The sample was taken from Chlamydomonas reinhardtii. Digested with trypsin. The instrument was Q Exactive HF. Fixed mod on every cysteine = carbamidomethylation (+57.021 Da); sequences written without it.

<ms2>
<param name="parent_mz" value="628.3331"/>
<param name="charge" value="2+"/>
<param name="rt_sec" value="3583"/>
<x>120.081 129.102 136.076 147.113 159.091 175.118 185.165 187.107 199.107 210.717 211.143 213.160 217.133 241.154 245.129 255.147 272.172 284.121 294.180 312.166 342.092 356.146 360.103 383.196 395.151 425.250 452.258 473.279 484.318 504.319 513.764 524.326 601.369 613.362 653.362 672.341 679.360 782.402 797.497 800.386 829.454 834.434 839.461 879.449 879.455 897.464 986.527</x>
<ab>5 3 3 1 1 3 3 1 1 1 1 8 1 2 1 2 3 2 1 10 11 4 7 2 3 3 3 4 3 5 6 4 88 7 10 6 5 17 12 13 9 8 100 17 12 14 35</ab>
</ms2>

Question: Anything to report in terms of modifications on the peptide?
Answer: Nope.

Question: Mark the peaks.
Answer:
147.113	y1
294.180	y2
504.319	y4
601.369	y5
797.497	y7
360.103	b3
129.102	y1-H2O
342.092	b3-H2O
120.081	imm F

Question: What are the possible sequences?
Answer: EDDVPVPPLFK
Confidence: almost certain, 99%